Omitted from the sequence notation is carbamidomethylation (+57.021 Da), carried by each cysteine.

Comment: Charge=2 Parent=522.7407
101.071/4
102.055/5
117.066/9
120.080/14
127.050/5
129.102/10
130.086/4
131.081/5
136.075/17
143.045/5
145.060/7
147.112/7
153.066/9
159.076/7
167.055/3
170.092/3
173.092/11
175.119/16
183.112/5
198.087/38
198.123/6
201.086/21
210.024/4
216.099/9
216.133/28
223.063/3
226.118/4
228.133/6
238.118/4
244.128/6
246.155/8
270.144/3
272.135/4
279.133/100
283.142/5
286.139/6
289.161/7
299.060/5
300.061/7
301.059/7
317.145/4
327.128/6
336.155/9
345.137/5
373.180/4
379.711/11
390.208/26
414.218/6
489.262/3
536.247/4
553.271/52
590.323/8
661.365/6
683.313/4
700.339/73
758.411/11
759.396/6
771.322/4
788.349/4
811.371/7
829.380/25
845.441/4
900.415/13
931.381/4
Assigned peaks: 175.119 [y1], 289.161 [y2], 390.208 [y3], 553.271 [y4], 700.339 [y5], 829.380 [y6], 900.415 [y7], 145.060 [b2], 216.099 [b3], 345.137 [b4], 272.135 [y2-NH3], 373.180 [y3-NH3], 536.247 [y4-NH3], 683.313 [y5-NH3], 811.371 [y6-H2O], 127.050 [b2-H2O], 198.087 [b3-H2O], 327.128 [b4-H2O], 117.066 [a2], 317.145 [a4], 131.081 [int SA-CO], 159.076 [int SA], 173.092 [int AE-CO], 201.086 [int AE], 102.055 [imm. E], 120.080 [imm. F], 136.075 [imm. Y]
Top hit: GSAEFYTNR (prob. 0.99)
Mods: none; Monoisotopic mass: 1043.4672 Da; Precursor error: -0.4 ppm; Explained intensity: 55%; Bond coverage: 7 of 8; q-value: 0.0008; Protein: Adenylyl cyclase-associated protein (cap, P54654); Protein positions: 167-175; Taxon: Dictyostelium discoideum

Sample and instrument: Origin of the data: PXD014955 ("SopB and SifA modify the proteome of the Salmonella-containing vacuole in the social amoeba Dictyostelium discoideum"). The study covers Dictyostelium discoideum and Salmonella enterica subsp. enterica serovar Typhimurium str. 14028S. Conditions of this sample: fraction: gel slice 5. Digest: trypsin. The peptide ions were fragmented by HCD; the mass spectrometer was Q Exactive.